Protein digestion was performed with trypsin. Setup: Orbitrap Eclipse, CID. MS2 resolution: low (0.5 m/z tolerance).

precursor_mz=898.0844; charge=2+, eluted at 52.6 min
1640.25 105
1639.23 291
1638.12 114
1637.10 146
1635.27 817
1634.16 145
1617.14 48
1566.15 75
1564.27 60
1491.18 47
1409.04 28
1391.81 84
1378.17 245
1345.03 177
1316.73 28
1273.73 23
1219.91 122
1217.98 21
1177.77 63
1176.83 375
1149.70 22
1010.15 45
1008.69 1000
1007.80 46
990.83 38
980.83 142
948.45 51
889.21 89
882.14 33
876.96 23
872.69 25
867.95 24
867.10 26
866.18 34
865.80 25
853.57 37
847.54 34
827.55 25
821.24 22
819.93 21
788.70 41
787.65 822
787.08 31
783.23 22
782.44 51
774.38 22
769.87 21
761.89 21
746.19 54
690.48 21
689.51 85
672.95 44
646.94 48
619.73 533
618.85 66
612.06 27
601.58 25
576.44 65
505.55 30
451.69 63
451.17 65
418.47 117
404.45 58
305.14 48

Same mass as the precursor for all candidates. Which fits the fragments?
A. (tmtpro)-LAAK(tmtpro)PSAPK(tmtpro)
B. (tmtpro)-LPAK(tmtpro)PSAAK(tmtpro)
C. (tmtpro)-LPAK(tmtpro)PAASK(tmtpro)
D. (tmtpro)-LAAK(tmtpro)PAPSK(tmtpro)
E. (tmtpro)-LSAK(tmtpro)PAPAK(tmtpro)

E

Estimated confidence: high, 99%
What each peak is: 418.47 [b1], 576.44 [b3], 601.58 [y3-18], 619.73 [y3], 689.51 [y8^2+], 787.65 [y5], 788.70 [y5 isotope], 889.21 [precursor-18^2+], 980.83 [a4], 990.83 [b4-18], 1008.69 [b4], 1176.83 [b6], 1177.77 [b6 isotope], 1219.91 [y6], 1345.03 [b8], 1378.17 [y8]